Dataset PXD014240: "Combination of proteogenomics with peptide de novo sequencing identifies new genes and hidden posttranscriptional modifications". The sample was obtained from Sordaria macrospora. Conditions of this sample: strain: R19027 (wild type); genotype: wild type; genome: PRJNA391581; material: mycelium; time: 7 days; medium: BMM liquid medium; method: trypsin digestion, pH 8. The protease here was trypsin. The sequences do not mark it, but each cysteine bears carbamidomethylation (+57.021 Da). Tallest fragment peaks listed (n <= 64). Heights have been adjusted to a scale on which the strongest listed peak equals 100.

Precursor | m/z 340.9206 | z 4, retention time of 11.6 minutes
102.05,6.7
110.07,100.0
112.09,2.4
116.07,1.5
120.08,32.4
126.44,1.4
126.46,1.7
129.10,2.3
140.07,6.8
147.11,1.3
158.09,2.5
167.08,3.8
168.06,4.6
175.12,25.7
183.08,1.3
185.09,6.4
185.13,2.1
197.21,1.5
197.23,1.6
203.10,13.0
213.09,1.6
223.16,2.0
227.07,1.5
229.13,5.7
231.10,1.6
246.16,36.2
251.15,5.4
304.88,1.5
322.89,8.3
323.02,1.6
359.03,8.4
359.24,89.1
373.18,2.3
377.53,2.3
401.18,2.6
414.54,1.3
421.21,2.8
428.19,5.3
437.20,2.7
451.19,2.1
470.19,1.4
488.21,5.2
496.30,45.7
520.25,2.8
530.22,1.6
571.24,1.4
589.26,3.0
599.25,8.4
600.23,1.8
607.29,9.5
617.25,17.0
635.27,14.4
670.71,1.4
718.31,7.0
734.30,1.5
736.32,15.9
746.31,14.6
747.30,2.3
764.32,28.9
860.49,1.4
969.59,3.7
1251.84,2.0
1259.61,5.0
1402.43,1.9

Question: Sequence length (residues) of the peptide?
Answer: A total of 11 residues.

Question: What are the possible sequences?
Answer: TEDRESFHLAR
Match confidence: very high

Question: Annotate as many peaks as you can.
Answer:
  102.05 imm E
  110.07 imm H
  112.09 imm R-NH3
  120.08 imm F
  158.09 y1-NH3
  175.12 y1
  185.13 int LA
  203.10 a2
  213.09 b2-H2O
  223.16 int HL-CO
  229.13 y2-NH3
  231.10 b2
  246.16 y2
  251.15 int HL
  359.24 y3
  377.53 y9^3
  401.18 int EDR
  421.21 y7-H2O^2
  488.21 int DRES
  496.30 y4
  520.25 int RESF
  530.22 int EDRE
  1259.61 y10

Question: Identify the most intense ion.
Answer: m/z 110.07 is assigned as imm H, that is, the immonium ion of histidine.

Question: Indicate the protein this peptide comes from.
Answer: Cystathionine beta-synthase (SMACR_09602, A0A8S8ZJL7), residues 267 to 277.